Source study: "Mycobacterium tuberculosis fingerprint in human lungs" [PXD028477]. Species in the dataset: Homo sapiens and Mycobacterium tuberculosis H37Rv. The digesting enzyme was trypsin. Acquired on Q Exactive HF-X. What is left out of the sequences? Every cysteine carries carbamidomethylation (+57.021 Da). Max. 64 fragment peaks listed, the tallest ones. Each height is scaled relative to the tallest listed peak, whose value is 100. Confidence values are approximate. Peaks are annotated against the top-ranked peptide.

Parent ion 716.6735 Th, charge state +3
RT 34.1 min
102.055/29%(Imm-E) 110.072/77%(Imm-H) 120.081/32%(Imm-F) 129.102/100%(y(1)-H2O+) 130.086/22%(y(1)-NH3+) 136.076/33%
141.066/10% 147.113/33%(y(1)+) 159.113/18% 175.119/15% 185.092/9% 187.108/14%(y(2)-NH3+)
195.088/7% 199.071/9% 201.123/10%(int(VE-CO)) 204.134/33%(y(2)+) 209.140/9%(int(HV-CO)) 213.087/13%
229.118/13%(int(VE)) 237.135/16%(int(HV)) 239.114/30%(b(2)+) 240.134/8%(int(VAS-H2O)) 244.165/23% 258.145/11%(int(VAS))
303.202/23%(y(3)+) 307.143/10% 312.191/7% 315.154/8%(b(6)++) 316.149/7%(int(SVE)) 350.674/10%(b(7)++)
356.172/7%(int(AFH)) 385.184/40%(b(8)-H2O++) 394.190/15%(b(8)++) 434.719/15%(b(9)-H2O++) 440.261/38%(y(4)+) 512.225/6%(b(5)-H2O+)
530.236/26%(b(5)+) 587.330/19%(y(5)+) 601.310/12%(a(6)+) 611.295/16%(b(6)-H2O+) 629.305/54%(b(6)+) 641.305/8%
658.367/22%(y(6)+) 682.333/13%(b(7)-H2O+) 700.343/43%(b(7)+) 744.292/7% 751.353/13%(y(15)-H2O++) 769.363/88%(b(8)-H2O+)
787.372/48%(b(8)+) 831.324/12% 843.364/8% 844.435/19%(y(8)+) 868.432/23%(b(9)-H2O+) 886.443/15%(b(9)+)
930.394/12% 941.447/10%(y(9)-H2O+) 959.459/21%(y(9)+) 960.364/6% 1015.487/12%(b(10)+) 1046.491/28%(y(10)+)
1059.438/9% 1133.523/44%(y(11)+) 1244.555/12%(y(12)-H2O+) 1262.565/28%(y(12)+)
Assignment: HTFSGVASVESSS(fo)GEAFHVGK
Confidence: 90%
Calculated monoisotopic mass: 2146.9920 Da | Precursor error: +3.1 ppm | Explained intensity: 84% | Backbone bonds with an ion: 16 of 20 | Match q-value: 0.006 | Protein's organism: Bos taurus | Neutral mass: 2146.999 Da | Order taken from the database: H1-T2, F3-G5, G14-E15